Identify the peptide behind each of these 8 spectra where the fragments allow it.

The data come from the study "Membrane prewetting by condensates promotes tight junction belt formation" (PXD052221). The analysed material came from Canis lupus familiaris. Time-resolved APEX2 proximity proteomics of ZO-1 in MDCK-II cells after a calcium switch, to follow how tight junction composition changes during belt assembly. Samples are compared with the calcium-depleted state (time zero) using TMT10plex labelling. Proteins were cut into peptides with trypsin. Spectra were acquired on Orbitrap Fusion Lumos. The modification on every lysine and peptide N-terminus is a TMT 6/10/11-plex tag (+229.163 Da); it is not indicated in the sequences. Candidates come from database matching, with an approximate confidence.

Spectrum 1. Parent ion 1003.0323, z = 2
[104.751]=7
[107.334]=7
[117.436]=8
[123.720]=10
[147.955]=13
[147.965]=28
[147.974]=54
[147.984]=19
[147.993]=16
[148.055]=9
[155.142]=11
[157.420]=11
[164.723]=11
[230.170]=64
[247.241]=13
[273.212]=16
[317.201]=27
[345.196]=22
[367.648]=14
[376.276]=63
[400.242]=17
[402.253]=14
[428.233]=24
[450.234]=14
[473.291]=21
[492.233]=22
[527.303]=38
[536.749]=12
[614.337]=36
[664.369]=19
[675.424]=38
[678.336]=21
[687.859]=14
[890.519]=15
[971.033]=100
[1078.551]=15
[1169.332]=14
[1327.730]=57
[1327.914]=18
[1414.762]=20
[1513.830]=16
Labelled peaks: 376.276 y(1), 675.424 y(4), 1327.730 y(10), 664.369 y(10)^2, 1414.762 y(11), 1513.830 y(12), 345.196 b(1), 492.233 b(2), 678.336 b(4), 473.291 y(2)-18, 428.233 b(2)-64, 527.303 b(3)-64, 614.337 b(4)-64, 317.201 a(1), 971.033 precursor-64^2, 230.170 tag ion
Rank 1: DM(+15.99)VSPPETEVALDK
Probability: 90%
Molecular formula: C81[13C]8H147N17[15N]2O30S | Calculated monoisotopic mass: 2004.0491 Da | Mass error: +0.5 ppm | Protein match: Microtubule-associated protein (MAP4, A0A8C0P3H4) | Observed mass: 2004.050 Da

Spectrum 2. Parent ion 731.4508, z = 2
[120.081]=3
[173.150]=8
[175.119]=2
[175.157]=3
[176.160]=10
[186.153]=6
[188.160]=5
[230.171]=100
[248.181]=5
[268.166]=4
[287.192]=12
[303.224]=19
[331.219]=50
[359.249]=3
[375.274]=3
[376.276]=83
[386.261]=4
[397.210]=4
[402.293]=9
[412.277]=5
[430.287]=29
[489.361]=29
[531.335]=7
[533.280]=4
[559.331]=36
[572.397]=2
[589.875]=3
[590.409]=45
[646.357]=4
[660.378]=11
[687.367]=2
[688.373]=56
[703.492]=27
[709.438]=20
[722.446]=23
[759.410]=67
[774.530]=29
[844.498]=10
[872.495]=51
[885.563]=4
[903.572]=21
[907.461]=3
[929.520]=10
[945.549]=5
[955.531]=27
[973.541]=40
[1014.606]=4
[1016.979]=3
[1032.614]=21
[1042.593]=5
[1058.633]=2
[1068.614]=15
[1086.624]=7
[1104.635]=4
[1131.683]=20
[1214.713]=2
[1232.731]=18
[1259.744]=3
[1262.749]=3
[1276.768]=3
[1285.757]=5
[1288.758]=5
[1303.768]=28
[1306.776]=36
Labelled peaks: 376.276 y(1), 489.361 y(2), 590.409 y(3), 703.492 y(4), 774.530 y(5), 903.572 y(6), 1032.614 y(7), 1131.683 y(8), 331.219 b(1), 430.287 b(2), 559.331 b(3), 688.373 b(4), 759.410 b(5), 872.495 b(6), 973.541 b(7), 1086.624 b(8), 359.249 y(1)-17, 572.397 y(3)-18, 885.563 y(6)-18, 1014.606 y(7)-18, 412.277 b(2)-18, 955.531 b(7)-18, 1068.614 b(8)-18, 303.224 a(1), 402.293 a(2), 531.335 a(3), 660.378 a(4), 844.498 a(6), 945.549 a(7), 1058.633 a(8), 722.446 precursor-18^2, 230.171 tag ion
Rank 1: TVEEALTIK
Probability: 99%
Molecular formula: C60[13C]8H118N12[15N]2O20 | Calculated monoisotopic mass: 1460.8856 Da | Mass error: +1.0 ppm | Protein match: Iron-sulfur cluster assembly enzyme ISCU (ISCU, A0A8C0PS73) | Observed mass: 1460.887 Da

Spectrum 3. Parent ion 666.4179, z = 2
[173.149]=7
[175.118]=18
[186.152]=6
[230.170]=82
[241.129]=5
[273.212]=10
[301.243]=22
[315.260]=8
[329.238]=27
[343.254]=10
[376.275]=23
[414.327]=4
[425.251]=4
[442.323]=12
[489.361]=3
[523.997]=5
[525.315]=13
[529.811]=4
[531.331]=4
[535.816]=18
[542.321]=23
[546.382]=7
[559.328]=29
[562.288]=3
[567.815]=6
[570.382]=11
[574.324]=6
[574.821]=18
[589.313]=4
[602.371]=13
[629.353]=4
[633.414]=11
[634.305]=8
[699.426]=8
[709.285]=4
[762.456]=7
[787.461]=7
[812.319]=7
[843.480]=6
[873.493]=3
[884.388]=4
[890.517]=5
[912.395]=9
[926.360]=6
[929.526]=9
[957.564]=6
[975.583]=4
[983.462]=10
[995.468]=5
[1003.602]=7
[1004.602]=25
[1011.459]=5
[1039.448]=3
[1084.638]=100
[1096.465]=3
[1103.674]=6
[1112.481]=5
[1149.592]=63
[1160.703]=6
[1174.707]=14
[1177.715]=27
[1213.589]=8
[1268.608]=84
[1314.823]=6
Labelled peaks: 376.275 y(1), 489.361 y(2), 546.382 y(3), 633.414 y(4), 762.456 y(5), 890.517 y(6), 1003.602 y(7), 329.238 b(1), 442.323 b(2), 570.382 b(3), 699.426 b(4), 843.480 b(6), 873.493 y(6)-17, 301.243 a(1), 414.327 a(2), 230.170 tag ion
Rank 1: VLQESGLK
Probability: 99%
Molecular formula: C54[13C]8H108N12[15N]2O17 | Calculated monoisotopic mass: 1330.8226 Da | Mass error: -1.0 ppm | Protein match: Biliverdin reductase B (BLVRB, A0A8P0PFF5) | Observed mass: 1330.821 Da

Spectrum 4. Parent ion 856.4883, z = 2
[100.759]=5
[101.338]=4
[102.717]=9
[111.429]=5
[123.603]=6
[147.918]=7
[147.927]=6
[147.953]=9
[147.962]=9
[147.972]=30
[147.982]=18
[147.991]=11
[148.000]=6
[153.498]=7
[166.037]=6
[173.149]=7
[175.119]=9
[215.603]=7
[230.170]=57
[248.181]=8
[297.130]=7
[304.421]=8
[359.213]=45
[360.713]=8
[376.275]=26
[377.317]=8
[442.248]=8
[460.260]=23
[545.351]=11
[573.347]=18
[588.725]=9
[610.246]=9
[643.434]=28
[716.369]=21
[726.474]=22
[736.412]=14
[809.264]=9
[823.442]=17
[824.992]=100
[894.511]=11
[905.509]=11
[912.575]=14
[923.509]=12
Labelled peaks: 376.275 y(1), 643.434 y(4), 359.213 b(1), 460.260 b(2), 573.347 b(3), 736.412 b(4), 823.442 b(5), 726.474 y(5)-64, 912.575 y(7)-64, 442.248 b(2)-18, 545.351 a(3), 230.170 tag ion
Rank 1: ETLYSVM(+15.99)PGLK
Probability: 99%
Molecular formula: C72[13C]8H132N14[15N]2O22S | Calculated monoisotopic mass: 1710.9632 Da | Mass error: -0.7 ppm | Protein match: Inter-alpha-trypsin inhibitor heavy chain H4 (ITIH4, Q3T052) | Observed mass: 1710.962 Da

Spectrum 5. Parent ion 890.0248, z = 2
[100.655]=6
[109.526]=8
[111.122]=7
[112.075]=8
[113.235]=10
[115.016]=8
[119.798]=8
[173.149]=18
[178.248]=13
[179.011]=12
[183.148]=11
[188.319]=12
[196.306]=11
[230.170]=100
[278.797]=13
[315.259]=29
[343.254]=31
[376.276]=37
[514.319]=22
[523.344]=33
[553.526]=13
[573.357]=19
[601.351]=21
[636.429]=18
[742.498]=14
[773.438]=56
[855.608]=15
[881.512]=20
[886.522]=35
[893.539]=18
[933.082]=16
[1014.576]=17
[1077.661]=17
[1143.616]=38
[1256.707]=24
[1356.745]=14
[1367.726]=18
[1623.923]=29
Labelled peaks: 376.276 y(1), 523.344 y(2), 893.539 y(5), 343.254 b(1), 886.522 b(6), 1256.707 b(9), 315.259 a(1), 881.512 precursor-17^2, 230.170 tag ion
Rank 1: LQSLQSELQFK
Probability: 50%
Other possibilities: LQSLQSEQLFK - 40%
Observed mass: 1778.035 Da

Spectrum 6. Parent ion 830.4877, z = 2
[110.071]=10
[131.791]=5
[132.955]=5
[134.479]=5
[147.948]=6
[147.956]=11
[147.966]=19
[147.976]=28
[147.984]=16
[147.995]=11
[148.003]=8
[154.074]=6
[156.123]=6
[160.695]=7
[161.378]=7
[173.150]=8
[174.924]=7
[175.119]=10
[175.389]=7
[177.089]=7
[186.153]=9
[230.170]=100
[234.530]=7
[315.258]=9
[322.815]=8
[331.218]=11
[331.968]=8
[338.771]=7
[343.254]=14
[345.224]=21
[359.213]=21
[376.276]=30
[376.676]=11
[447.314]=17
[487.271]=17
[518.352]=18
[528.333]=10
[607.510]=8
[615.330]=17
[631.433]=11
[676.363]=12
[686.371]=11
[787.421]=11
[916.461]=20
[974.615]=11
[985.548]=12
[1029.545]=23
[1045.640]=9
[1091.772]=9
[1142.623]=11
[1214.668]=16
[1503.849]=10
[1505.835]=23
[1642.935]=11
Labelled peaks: 376.276 y(1), 447.314 y(2), 518.352 y(3), 631.433 y(4), 974.615 y(7), 1045.640 y(8), 359.213 b(1), 487.271 b(2), 615.330 b(3), 686.371 b(4), 787.421 b(5), 916.461 b(6), 1029.545 b(7), 1142.623 b(8), 331.218 a(1), 230.170 tag ion
Rank 1: EQQATELLAAK
Probability: 99%
Molecular formula: C67[13C]8H128N16[15N]2O23 | Calculated monoisotopic mass: 1658.9609 Da | Mass error: -0.0 ppm | Protein match: Kinesin-like protein (KIF3C, A0A8C0M8A8) | Observed mass: 1658.961 Da

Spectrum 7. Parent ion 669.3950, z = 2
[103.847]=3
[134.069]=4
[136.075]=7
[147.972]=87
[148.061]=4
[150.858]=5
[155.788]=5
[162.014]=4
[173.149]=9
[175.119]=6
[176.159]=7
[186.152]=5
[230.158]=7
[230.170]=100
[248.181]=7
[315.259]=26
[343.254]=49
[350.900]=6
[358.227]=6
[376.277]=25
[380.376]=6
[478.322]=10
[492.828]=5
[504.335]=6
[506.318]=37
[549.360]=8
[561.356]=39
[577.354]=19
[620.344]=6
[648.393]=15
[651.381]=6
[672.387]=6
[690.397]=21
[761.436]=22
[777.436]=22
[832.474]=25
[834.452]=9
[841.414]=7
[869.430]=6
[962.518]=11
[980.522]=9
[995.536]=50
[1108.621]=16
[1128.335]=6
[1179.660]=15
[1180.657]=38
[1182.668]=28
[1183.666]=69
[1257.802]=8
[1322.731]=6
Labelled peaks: 376.277 y(1), 504.335 y(2), 561.356 y(3), 690.397 y(4), 761.436 y(5), 832.474 y(6), 995.536 y(7), 343.254 b(1), 506.318 b(2), 577.354 b(3), 648.393 b(4), 777.436 b(5), 834.452 b(6), 962.518 b(7), 672.387 y(4)-18, 315.259 a(1), 478.322 a(2), 549.360 a(3), 136.075 immonium Y, 230.170 tag ion
Rank 1: LYAAEGQK
Probability: 99%
Molecular formula: C55[13C]8H102N12[15N]2O17 | Calculated monoisotopic mass: 1336.7756 Da | Mass error: -0.1 ppm | Protein match: Cullin-4B (CUL4B, A0A8C0PB39) | Observed mass: 1336.775 Da

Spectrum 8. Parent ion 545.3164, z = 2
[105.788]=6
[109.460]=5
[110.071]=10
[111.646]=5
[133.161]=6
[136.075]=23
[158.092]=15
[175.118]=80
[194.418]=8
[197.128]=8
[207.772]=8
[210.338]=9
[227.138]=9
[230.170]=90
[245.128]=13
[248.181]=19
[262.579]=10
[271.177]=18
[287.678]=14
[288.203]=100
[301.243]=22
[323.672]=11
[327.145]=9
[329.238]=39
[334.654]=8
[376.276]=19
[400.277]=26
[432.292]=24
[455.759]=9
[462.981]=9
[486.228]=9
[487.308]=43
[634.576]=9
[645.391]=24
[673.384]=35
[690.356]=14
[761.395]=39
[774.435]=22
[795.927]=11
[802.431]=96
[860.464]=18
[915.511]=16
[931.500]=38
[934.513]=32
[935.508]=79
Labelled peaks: 175.118 y(1), 288.203 y(2), 690.356 y(5), 761.395 y(6), 329.238 b(1), 400.277 b(2), 487.308 b(3), 673.384 b(4), 802.431 b(5), 915.511 b(6), 158.092 y(1)-17, 271.177 y(2)-17, 301.243 a(1), 645.391 a(4), 774.435 a(5), 230.170 tag ion
Rank 1: VASWELR
Probability: 99%
Molecular formula: C47[13C]4H81N12[15N]O13 | Calculated monoisotopic mass: 1088.6181 Da | Mass error: +0.1 ppm | Observed mass: 1088.618 Da